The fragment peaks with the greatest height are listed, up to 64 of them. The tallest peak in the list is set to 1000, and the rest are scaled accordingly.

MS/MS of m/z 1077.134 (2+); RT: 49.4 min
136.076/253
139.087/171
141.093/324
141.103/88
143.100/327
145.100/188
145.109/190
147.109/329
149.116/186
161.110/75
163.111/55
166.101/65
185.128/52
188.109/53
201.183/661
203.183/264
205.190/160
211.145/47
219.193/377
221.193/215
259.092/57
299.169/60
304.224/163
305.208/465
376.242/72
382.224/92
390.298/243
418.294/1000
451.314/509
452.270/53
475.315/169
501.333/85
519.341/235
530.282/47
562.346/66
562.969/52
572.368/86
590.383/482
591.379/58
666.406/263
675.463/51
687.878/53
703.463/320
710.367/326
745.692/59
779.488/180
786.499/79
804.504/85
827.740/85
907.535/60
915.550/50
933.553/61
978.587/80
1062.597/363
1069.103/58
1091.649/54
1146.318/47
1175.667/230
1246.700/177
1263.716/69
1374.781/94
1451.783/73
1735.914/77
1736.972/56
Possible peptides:
1. [iTRAQ8plex]-ITALTEELAQLSQK[iTRAQ8plex] | 0.99
Modifications: an iTRAQ 8-plex tag on the N-terminus and an iTRAQ 8-plex tag on K14
Chemical formula: C81[13C]14H165N23[15N]2O30
Matched intensity: 49%
Bonds covered: 12 of 13
From protein: ABC-transporter ATP-binding protein (MAE_03420, B0JN00)
Protein's organism: Microcystis aeruginosa
Marked peaks: 185.128 (internal AL); 259.092 (internal EE); 305.208 (intact tag); 390.298 (a1); 418.294 (b1); 451.314 (y1); 501.333 (b2-H2O); 519.341 (b2); 562.346 (y2-NH3); 572.368 (b3-H2O); 590.383 (b3); 666.406 (y3); 675.463 (a4); 703.463 (b4); 779.488 (y4); 786.499 (b5-H2O); 804.504 (b5); 907.535 (y5); 915.550 (b6-H2O); 933.553 (b6); 978.587 (y6); 1062.597 (b7); 1091.649 (y7); 1175.667 (b8); 1246.700 (b9); 1374.781 (b10)

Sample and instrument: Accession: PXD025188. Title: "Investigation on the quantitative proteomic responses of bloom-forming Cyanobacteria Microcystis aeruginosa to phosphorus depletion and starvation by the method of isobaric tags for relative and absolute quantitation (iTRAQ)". The origin of the sample is Microcystis aeruginosa. Cells ground in liquid nitrogen, TCA/acetone precipitation, SDT lysis, FASP trypsin digestion, 8-plex iTRAQ labelling, pooled, SCX fractionation into 15 fractions, C18 nanoLC-MS/MS (60 min) on Q Exactive, positive mode, top-10 HCD. Conditions of this sample: strain: FACHB-905; material: cells; medium: BG-11 with varied phosphorus; time: 7 days; mixed conditions: phosphorus 5.4 mg/L (2 replicates), 0.054 mg/L (3 replicates), 0 mg/L (3 replicates); fraction: SCX fraction 5. Protease: trypsin. The mass spectrometer used was Q Exactive HF, with HCD as the fragmentation method.